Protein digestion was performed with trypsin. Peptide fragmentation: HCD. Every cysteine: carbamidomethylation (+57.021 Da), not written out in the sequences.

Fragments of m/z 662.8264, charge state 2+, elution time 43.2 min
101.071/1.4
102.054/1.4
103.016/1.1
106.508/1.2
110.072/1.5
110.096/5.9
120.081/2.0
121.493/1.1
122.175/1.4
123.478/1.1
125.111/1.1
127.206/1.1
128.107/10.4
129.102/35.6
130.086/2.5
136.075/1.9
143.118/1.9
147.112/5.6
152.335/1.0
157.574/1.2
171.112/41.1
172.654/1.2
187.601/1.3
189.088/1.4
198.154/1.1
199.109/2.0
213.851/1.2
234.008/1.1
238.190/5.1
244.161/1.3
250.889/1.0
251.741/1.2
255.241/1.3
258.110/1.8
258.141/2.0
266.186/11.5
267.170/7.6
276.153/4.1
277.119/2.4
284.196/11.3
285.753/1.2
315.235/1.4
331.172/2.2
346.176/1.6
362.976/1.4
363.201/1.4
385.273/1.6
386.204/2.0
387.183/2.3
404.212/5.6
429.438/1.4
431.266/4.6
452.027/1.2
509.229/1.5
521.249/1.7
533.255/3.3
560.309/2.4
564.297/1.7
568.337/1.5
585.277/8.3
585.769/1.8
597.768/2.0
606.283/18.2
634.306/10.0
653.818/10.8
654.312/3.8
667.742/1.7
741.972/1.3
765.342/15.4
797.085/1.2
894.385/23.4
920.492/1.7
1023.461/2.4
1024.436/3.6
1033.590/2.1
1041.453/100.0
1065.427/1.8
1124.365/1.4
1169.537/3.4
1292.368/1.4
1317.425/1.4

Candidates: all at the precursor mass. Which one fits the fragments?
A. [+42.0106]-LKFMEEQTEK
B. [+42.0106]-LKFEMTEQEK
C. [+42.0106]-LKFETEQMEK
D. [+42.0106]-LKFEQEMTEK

Candidate B, [+42.0106]-LKFEMTEQEK. Per candidate, the matched b and y ions number 10 for A, 14 for B, 10 for C and 10 for D.

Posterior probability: 0.99
What each peak is:
147.11	y1
276.15	y2
404.21	y3
533.26	y4
634.31	y5
765.34	y6
894.39	y7
1041.45	y8
1169.54	y9
585.28	y9^2+
284.20	b2
431.27	b3
560.31	b4
346.18	b5^2+
129.10	y1-H2O
130.09	y1-NH3
258.14	y2-H2O
386.20	y3-H2O
387.18	y3-NH3
266.19	b2-H2O
267.17	b2-NH3
128.11	a1
653.82	p-H2O^2+
654.31	p-NH3^2+
258.11	int. EQ
277.12	int. FE
101.07	immonium Q
102.05	immonium E
120.08	immonium F